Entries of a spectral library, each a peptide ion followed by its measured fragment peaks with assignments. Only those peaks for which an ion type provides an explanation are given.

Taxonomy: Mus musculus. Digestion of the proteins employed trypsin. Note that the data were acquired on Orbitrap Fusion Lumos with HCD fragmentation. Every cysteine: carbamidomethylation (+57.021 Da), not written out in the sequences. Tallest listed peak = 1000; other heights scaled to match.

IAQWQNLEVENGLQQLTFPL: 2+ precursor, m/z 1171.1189
<pre>
1495.783 70 [b(13)]
1478.742 53 [b(13)-17]
1382.679 67 [b(12)]
1211.620 81 [b(10)]
1082.567 167 [b(9)]
1065.552 75 [b(9)-17]
983.499 168 [b(8)]
854.456 162 [b(7)]
837.435 94 [b(7)-17]
741.377 102 [b(6)]
627.328 69 [b(5)]
499.270 32 [b(4)]
413.215 38 [internal NGLQ]
376.224 216 [y(3)]
313.190 107 [b(3)]
257.126 71 [internal QQ]
245.131 29 [internal FP]
242.150 37 [internal LQ]
229.156 1000 [y(2)]
229.129 43 [internal QQ-28]
120.081 41 [Imm-F]
</pre>
Estimated probability: 99%